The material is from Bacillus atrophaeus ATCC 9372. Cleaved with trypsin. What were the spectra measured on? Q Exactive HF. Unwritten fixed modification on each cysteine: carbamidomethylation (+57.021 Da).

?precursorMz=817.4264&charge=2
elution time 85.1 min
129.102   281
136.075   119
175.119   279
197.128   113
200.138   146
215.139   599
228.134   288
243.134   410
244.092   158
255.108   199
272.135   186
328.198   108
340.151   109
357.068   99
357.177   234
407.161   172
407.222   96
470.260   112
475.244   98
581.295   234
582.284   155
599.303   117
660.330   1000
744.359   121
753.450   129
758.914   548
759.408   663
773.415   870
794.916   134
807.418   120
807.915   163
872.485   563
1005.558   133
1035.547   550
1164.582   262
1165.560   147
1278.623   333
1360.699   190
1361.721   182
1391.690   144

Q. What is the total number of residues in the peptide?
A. Residue count: 14.

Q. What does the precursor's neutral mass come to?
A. By the relation M = (m/z − 1.00728) × 2, M is 1632.838 Da.

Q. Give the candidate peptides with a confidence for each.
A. {"EILNEYVIGQEQAK": "near certain, 99%"}

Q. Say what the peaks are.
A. y1-H2O at 129.102 | Imm-Y at 136.075 | y2-H2O at 200.138 | a2 at 215.139 | LN internal at 228.134 | b2 at 243.134 | NE internal at 244.092 | y3-H2O at 328.198 | LNE internal at 357.177 | b4 at 470.260 | y4 at 475.244 | b5-H2O at 581.295 | b5-NH3 at 582.284 | b5 at 599.303 | y6 at 660.330 | b6-H2O at 744.359 | y7 at 773.415 | y8 at 872.485 | y9 at 1035.547 | y10 at 1164.582 | y11 at 1278.623 | y12 at 1391.690

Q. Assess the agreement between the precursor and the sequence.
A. theoretical_mz=817.4252; error=+1.4 ppm.

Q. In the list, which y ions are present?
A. y4, y6, y7, y8, y9, y10, y11 and y12.